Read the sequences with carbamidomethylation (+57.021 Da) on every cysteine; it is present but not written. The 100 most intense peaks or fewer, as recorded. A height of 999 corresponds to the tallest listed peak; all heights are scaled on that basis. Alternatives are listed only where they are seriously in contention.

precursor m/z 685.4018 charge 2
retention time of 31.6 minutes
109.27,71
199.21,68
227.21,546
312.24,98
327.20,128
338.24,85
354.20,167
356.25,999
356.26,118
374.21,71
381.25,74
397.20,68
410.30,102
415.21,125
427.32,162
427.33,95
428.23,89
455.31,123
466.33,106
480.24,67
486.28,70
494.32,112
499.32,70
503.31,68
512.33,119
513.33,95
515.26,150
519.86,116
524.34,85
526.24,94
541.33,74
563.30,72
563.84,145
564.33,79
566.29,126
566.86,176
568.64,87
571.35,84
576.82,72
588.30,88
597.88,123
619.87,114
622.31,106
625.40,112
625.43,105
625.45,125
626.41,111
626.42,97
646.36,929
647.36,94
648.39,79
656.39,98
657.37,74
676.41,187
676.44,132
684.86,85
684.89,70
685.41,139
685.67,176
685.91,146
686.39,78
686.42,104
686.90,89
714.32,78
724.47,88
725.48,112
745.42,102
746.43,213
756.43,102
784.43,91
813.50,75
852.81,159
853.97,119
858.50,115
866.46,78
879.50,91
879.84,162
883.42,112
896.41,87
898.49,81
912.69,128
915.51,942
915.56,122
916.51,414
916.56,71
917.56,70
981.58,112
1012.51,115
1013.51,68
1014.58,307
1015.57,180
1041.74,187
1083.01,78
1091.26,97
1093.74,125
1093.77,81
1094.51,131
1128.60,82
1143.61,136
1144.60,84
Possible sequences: {"LLEVGIVKEEQL": "99%"}
Mods: none
Precursor error: +1.9 ppm
Matched intensity: 41%
Backbone bonds with an ion: 7 of 11
Organism: Homo sapiens
Neutral mass: 1368.789 Da
What each peak is: 646.36 (y5); 745.42 (y6); 858.50 (y7); 915.51 (y8); 1014.58 (y9); 1143.61 (y10); 227.21 (b2); 356.25 (b3); 455.31 (b4); 512.33 (b5); 625.45 (b6); 724.47 (b7); 981.58 (b9); 898.49 (y8-NH3); 563.30 (y10-H2O++); 338.24 (b3-H2O); 494.32 (b5-H2O); 199.21 (a2); 427.32 (a4); 676.41 (parent-H2O++); 647.36 (y5 M+1); 1015.57 (y9 M+1); 1144.60 (y10 M+1)

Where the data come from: Biological source: Homo sapiens. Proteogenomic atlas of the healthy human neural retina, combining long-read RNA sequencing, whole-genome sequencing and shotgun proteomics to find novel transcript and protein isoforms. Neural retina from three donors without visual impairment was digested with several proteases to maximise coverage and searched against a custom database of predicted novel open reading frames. The sample: material: neural retina; clinical group: healthy (no visual impairment). Enzyme used for proteolysis: chymotrypsin. Acquisition instrument: timsTOF Pro 2. Fragment m/z values are accurate only to about 0.5.